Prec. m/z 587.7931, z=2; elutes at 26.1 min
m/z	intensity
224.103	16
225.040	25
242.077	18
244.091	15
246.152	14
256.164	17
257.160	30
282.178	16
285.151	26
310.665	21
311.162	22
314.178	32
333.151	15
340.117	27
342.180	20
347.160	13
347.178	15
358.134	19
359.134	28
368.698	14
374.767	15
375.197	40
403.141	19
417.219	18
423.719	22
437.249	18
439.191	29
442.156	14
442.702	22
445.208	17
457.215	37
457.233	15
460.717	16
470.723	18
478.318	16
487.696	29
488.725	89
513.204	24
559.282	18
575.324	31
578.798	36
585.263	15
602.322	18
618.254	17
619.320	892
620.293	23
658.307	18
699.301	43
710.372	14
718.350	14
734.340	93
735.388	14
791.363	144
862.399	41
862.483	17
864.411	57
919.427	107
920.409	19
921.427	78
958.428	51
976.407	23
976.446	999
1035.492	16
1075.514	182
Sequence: VVGGAGDPFEAR
P(correct): 0.99
Chemical formula: C51H79N15O17
Theoretical neutral mass: 1173.5778 Da
Error: -5.3 ppm
Share of listed intensity explained: 71%
Cleavages seen: 9 of 11
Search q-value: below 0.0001
Species: Caulobacter vibrioides
Explained peaks:
y2	246.152
y3	375.197
y5	619.320
y6	734.340
y7	791.363
y8	862.399
y9	919.427
y10	976.446
y10++	488.725
y11	1075.514
b3	256.164
y10-H2O	958.428
precursor-H2O++	578.798
int AGD	244.091
int PFEA	445.208

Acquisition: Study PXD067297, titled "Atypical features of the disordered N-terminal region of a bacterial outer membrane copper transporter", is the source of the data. Organism of origin: Caulobacter vibrioides NA1000. Conditions of this sample: strain: NA1000; medium: PYE. Digestion was done with trypsin. For these measurements the instrument was timsTOF Pro.